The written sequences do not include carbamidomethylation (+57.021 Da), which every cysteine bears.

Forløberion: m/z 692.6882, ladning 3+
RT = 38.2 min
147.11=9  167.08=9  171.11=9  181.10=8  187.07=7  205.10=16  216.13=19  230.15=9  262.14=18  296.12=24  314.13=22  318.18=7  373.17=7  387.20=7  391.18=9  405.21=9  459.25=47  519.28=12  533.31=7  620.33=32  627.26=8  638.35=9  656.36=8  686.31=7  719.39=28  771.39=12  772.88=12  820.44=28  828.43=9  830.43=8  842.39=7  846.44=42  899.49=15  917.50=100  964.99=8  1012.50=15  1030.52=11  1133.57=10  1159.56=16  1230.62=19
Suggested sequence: FGLSKPSEPSEPTVTKEDK
Posterior probability: 99%
Alternative assignments: n/a
Chemical formula: C91H146N22O33; Precursor mass error: +0.2 ppm; Share of listed intensity explained: 88%; Bond coverage: 16 of 18; Measured neutral mass: 2075.043 Da
Labelled peaks:
147.11 → y1
262.14 → y2
391.18 → y3
519.28 → y4
620.33 → y5
719.39 → y6
820.44 → y7
917.50 → y8
459.25 → y8^2+
1133.57 → y10
1230.62 → y11
964.99 → y18^2+
205.10 → b2
318.18 → b3
405.21 → b4
533.31 → b5
846.44 → b8
1030.52 → b10
1159.56 → b11
373.17 → y3-18
899.49 → y8-18
387.20 → b4-18
828.43 → b8-18
1012.50 → b10-18
171.11 → internal-GL
216.13 → internal-SK
230.15 → internal-TK
296.12 → internal-PSE-18
314.13 → internal-PSE
627.26 → internal-PSEPSE
656.36 → internal-PTVTKE

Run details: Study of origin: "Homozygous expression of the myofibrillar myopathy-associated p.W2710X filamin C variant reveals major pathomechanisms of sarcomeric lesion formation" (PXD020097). The biological material was derived from Mus musculus. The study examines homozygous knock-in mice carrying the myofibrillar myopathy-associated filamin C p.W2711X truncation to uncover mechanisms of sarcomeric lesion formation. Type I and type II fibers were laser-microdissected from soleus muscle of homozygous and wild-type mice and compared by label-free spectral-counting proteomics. Sample conditions: material: soleus muscle fiber sarcoplasm, laser-microdissected; extract: tryptic digest. Digestion: trypsin. Measured on Q Exactive.